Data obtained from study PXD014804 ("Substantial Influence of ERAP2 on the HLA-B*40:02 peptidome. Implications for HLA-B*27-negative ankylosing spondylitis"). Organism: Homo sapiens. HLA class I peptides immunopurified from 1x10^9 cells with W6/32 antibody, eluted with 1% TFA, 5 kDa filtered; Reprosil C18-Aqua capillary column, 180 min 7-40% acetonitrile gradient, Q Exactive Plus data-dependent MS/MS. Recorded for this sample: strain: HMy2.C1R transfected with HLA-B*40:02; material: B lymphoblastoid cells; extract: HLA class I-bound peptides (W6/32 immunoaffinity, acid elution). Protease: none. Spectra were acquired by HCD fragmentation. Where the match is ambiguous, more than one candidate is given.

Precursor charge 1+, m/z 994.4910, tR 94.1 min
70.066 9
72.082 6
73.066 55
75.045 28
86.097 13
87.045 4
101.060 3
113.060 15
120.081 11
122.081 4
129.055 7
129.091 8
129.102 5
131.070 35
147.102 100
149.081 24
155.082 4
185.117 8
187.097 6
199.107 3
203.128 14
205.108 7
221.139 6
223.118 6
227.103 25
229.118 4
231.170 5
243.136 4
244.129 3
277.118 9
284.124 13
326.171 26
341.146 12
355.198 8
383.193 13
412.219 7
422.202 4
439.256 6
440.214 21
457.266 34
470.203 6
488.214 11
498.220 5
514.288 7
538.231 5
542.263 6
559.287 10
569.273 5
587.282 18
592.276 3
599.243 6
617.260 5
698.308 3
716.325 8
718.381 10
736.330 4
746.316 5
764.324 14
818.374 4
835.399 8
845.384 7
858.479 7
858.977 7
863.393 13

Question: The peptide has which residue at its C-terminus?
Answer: L/I = leucine or isoleucine.

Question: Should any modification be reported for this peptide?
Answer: No modification to report.

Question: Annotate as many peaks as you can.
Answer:
m/z 231.170: y2 +VL
m/z 457.266: y4 +PE
m/z 514.288: y5 +G
m/z 718.381: y7 +FG
m/z 277.118: b2 +FE
m/z 538.231: b5 +FGG
m/z 764.324: b7 +PE
m/z 863.393: b8 +V
m/z 439.256: y4-H2O
m/z 746.316: b7-H2O
m/z 845.384: b8-H2O
m/z 736.330: a7
m/z 835.399: a8
m/z 284.124: internal-GPE
m/z 326.171: internal-PEV
m/z 341.146: internal-GGPE
m/z 383.193: internal-GPEV
m/z 70.066: immonium P
m/z 72.082: immonium V
m/z 86.097: immonium L/I
m/z 120.081: immonium F

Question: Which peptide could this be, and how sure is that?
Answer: FEFGGPEVL (confidence 99%)

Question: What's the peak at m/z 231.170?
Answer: m/z 231.170: y2, the last 2 residues (VL), charge 1+.